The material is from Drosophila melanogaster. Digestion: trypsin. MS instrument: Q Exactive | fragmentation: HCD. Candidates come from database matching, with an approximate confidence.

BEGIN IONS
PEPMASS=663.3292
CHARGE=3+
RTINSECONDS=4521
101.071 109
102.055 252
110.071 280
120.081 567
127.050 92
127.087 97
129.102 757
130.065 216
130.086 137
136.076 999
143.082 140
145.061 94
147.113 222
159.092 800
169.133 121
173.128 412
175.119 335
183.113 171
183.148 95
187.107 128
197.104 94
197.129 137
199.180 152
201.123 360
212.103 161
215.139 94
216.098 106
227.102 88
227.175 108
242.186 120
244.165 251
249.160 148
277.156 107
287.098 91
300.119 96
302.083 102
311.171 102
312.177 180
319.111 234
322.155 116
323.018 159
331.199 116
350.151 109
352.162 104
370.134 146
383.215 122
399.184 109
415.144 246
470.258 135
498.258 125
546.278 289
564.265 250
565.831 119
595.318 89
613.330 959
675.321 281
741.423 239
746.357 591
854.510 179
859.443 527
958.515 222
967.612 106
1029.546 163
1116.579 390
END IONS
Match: LSSGPSDDISAVLAEYAHR
Assignment confidence: firm
Theoretical neutral mass: 1986.9647 Da; Precursor error: +0.5 ppm; Share of listed intensity explained: 40%; Bonds covered: 11 of 18; Taxon: Drosophila melanogaster; Measured neutral mass: 1986.966 Da; Stretches of unproven order: L1-S2, S3-I9
Fragment ions:
m/z 136.076: imm Y
m/z 746.357: y6
m/z 859.443: y7
m/z 173.128: a2
m/z 1116.579: y10
m/z 201.123: b2
m/z 175.119: y1
m/z 546.278: y4
m/z 675.321: y5
m/z 110.071: imm H
m/z 102.055: imm E
m/z 415.144: int(PSDD)
m/z 958.515: y8
m/z 312.177: y2
m/z 183.113: b2-H2O
m/z 1029.546: y9
m/z 383.215: y3
m/z 300.119: int(PSD)